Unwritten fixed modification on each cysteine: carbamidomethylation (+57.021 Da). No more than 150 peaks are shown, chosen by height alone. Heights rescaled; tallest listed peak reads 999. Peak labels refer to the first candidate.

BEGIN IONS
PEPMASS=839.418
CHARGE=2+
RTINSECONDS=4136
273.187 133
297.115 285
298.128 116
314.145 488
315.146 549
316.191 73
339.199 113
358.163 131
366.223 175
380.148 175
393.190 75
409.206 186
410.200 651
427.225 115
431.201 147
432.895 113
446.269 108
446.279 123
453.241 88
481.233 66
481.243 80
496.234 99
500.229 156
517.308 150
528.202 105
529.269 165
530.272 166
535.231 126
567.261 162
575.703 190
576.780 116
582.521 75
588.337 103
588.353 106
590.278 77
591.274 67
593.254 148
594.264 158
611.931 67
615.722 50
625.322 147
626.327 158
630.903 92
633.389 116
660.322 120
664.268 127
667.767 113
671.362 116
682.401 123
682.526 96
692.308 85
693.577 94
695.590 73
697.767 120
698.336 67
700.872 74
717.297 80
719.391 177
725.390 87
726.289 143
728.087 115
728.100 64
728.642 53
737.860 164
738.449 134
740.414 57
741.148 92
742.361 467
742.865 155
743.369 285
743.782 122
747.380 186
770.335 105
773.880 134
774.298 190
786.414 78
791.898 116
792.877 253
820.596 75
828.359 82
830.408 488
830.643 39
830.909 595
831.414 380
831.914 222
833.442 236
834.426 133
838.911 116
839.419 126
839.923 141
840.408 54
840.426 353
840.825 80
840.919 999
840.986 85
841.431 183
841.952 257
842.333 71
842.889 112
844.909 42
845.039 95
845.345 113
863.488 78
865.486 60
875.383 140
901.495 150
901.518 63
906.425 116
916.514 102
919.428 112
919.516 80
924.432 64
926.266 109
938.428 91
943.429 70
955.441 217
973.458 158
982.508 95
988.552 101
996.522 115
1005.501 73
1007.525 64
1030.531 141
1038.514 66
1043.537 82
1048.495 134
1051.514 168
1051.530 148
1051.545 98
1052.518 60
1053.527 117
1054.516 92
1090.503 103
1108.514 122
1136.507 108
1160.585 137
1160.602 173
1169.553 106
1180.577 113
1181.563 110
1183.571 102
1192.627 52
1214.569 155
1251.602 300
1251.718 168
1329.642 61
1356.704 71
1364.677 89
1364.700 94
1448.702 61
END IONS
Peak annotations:
- y3 +LWK, 446.279
- y4 +A, 517.308
- y5 +A, 588.353
- y6 +M, 719.391
- y7 +N, 833.442
- y9 +AF, 1051.545
- y10 +E, 1180.577
- y11 +A, 1251.602
- y12 +I, 1364.700
- b3 +QGQ, 314.145
- b4 +I, 427.225
- b7 +AEA, 698.336
- b10 +FNM, 1090.503
- b3-NH3, 297.115
- b4-NH3, 410.200
- b5-NH3, 481.243
- b12-H2O, 1214.569
- precursor-H2O++, 830.408
- precursor-NH3++, 830.909
- precursor++, 839.419
- precursor-NH3++ 13C, 831.414
- precursor-NH3++ 13C2, 831.914
- precursor++ 13C, 839.923
Peptide call: QGQIAEAFNMAALWK
Estimated confidence: confident
Matched intensity: 24%

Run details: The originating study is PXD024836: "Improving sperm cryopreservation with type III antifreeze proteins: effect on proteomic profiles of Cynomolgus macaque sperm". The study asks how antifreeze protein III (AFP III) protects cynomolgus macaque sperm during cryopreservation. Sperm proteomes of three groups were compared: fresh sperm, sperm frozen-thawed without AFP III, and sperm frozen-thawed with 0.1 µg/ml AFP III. Proteins were subjected to digestion with trypsin. Source instrument: timsTOF Pro.